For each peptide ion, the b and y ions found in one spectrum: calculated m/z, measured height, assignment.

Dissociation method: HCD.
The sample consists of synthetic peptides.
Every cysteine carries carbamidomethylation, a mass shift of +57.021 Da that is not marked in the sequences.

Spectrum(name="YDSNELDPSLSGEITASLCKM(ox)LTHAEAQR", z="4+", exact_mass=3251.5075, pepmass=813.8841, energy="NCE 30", ms2=[(175.119,100,"y1"),(279.098,73,"b2"),(366.130,20,"b3"),(374.215,34,"y3"),(503.257,38,"y4"),(574.294,49,"y5"),(578.287,24,"y15³⁺"),(600.811,25,"y10²⁺"),(609.215,38,"b5"),(711.353,71,"y6"),(780.885,25,"y13²⁺"),(806.070,49,"y22³⁺"),(812.401,55,"y7"),(816.403,56,"y14²⁺"),(837.326,21,"b7"),(844.412,24,"y23³⁺"),(866.927,97,"y15²⁺"),(923.469,38,"y16²⁺"),(925.485,62,"y8"),(1016.501,50,"y18²⁺"),(1060.017,63,"y19²⁺"),(1072.520,49,"y9"),(1116.559,45,"y20²⁺"),(1160.075,27,"y21²⁺"),(1200.615,27,"y10"),(1208.602,38,"y22²⁺")])

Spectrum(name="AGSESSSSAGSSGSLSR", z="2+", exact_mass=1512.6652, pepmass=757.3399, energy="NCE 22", ms2=[(129.066,1,"b2"),(175.119,8,"y1"),(216.098,4,"b3"),(262.151,16,"y2"),(345.140,15,"b4"),(375.235,7,"y3"),(432.173,12,"b5"),(462.267,7,"y4"),(519.205,11,"b6"),(519.289,18,"y5"),(541.757,1,"y12²⁺"),(585.273,3,"y13²⁺"),(606.237,9,"b7"),(606.321,24,"y6"),(649.795,9,"y14²⁺"),(693.353,21,"y7"),(721.821,7,"y16²⁺"),(750.374,100,"y8"),(764.306,25,"b9"),(821.411,44,"y9"),(908.443,41,"y10"),(995.475,35,"y11"),(1052.413,2,"b13"),(1082.507,30,"y12"),(1139.445,3,"b14"),(1169.539,27,"y13"),(1252.529,4,"b15"),(1298.582,1,"y14"),(1339.561,3,"b16")])

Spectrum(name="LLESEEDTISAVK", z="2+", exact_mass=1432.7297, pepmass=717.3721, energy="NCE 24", ms2=[(147.113,22,"y1"),(227.175,100,"b2"),(246.181,11,"y2"),(317.218,9,"y3"),(356.218,33,"b3"),(404.250,25,"y4"),(443.250,11,"b4"),(517.334,6,"y5"),(539.767,4,"y10²⁺"),(572.293,12,"b5"),(604.288,25,"y11²⁺"),(618.382,8,"y6"),(660.830,25,"y12²⁺"),(701.335,19,"b6"),(733.409,24,"y7"),(862.452,40,"y8"),(991.494,27,"y9"),(1078.526,63,"y10"),(1207.569,78,"y11"),(1320.653,7,"y12")])

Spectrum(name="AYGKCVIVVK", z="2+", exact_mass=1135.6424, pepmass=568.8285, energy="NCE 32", ms2=[(147.113,87,"y1"),(235.108,27,"b2"),(246.181,77,"y2"),(292.129,6,"b3"),(340.165,3,"b6²⁺"),(345.250,27,"y3"),(396.707,9,"b7²⁺"),(420.224,5,"b4"),(423.267,11,"y7²⁺"),(446.241,5,"b8²⁺"),(451.778,80,"y8²⁺"),(458.334,17,"y4"),(533.310,69,"y9²⁺"),(557.402,13,"y5"),(580.255,13,"b5"),(679.323,41,"b6"),(717.433,78,"y6"),(792.407,58,"b7"),(845.528,12,"y7"),(891.476,52,"b8"),(902.549,100,"y8"),(990.544,14,"b9"),(1065.613,3,"y9")])

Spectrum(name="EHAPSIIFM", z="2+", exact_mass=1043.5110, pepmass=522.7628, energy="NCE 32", ms2=[(150.058,68,"y1"),(267.109,35,"b2"),(297.127,100,"y2"),(338.146,89,"b3"),(522.231,15,"b5"),(635.315,83,"b6"),(748.399,82,"b7"),(895.467,7,"b8")])

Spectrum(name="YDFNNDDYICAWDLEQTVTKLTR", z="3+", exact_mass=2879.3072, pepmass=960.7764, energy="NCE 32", ms2=[(175.119,79,"y1"),(276.167,36,"y2"),(279.098,65,"b2"),(389.251,37,"y3"),(594.851,32,"y10²⁺"),(618.393,88,"y5"),(717.462,70,"y6"),(745.404,51,"y12²⁺"),(780.923,39,"y13²⁺"),(818.509,99,"y7"),(860.938,91,"y14²⁺"),(946.568,98,"y8"),(1075.611,86,"y9"),(1188.695,100,"y10"),(1303.081,93,"b21²⁺"),(1489.801,74,"y12"),(1560.838,78,"y13")])

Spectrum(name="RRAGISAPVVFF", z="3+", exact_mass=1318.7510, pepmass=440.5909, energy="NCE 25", ms2=[(166.086,21,"y1"),(313.155,22,"y2"),(356.714,3,"b7²⁺"),(405.241,5,"b8²⁺"),(412.223,1,"y3"),(454.775,45,"b9²⁺"),(504.309,100,"b10²⁺"),(577.843,34,"b11²⁺"),(712.421,1,"b7"),(908.542,3,"b9"),(1007.611,1,"b10")])